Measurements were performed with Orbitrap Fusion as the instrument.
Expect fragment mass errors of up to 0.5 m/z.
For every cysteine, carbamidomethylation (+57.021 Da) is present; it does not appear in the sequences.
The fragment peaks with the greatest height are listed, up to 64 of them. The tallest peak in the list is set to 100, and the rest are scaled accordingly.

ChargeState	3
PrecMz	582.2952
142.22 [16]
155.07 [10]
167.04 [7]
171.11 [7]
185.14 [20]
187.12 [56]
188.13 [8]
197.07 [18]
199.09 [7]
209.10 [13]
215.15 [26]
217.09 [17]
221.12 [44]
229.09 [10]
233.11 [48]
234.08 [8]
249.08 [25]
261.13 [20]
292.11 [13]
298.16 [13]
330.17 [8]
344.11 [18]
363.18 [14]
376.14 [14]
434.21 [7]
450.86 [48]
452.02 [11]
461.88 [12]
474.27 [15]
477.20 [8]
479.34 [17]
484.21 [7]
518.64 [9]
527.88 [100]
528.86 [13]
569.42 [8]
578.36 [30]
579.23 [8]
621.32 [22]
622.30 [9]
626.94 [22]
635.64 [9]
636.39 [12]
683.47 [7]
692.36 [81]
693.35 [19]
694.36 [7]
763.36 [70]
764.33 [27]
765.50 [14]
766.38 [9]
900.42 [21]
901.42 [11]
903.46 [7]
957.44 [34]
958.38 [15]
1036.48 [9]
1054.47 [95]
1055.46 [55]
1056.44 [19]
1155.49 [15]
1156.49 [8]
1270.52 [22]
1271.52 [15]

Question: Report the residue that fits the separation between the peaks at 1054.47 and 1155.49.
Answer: The difference is 101.02, which corresponds to threonine (T), residue mass 101.05.

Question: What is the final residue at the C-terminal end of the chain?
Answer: R, that is, arginine.

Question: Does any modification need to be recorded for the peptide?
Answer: Reportable modification: yes; a heavy SILAC label on R16.

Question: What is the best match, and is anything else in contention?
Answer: ITFLDTPGHAAFSAMR(+10.01)
Assignment confidence: 99%

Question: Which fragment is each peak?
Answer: 185.14 y1, 474.27 y4, 621.32 y5, 692.36 y6, 763.36 y7, 900.42 y8, 450.86 y8++, 957.44 y9, 479.34 y9++, 1054.47 y10, 527.88 y10++, 1155.49 y11, 578.36 y11++, 1270.52 y12, 215.15 b2, 167.04 y1-H2O, 298.16 y2-H2O, 1036.48 y10-H2O, 569.42 y11-H2O++, 626.94 y12-H2O++, 683.47 y13-H2O++, 197.07 b2-H2O, 344.11 b3-H2O, 187.12 a2, 622.30 y5 M+1, 693.35 y6 M+1, 764.33 y7 M+1, 901.42 y8 M+1, 958.38 y9 M+1, 1055.46 y10 M+1, 1156.49 y11 M+1, 1271.52 y12 M+1

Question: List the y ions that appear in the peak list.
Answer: y1, y4, y5, y6, y7, y8, y9, y10, y11 and y12.